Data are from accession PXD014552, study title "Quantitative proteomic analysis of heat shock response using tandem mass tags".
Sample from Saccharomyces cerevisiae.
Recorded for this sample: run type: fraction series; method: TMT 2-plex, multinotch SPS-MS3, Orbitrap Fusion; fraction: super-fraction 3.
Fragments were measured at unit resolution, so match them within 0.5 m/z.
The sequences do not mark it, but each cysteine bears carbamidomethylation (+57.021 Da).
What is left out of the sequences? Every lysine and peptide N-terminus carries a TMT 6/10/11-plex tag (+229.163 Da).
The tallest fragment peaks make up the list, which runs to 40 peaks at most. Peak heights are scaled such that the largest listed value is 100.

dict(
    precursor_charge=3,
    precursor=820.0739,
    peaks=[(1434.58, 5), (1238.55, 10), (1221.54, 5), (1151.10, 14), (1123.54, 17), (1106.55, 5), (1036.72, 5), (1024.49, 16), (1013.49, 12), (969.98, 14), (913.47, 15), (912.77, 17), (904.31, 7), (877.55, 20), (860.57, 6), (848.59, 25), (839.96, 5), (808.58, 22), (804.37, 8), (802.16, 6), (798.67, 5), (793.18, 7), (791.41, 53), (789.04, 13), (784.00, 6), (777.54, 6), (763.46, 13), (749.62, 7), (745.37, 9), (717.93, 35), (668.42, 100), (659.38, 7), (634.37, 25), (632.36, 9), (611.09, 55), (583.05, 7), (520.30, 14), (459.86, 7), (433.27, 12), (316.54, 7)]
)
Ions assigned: 433.27 y2+ +GK; 520.30 y3+ +S; 634.37 y4+ +N; 763.46 y5+ +E; 877.55 y6+ +N; 1024.49 y7+ +F; 1123.54 y8+ +V; 1238.55 y9+ +D; 632.36 b3+ +RMD; 316.54 b3++; 745.37 b4+ +I; 611.09 b8++; 668.42 b9++ +D; 1434.58 b10+ +V; 717.93 b10++; 791.41 b11++ +F; 912.77 b13++ +NE; 969.98 b14++ +N; 1013.49 b15++ +S; 1106.55 y8-NH3+; 1221.54 y9-NH3+; 659.38 b9-H2O++; 848.59 b12++ or y13-H2O++
Putative IDs:
* RMDISCIDDVFNENSGK (0.99)
Modifications: only the fixed ones | Theoretical neutral mass: 2457.2034 Da | Mass error: -1.4 ppm | Intensity explained: 77% | Taxon: Saccharomyces cerevisiae | Stretches of unproven order: R1-D3, S5-D8, G16-K17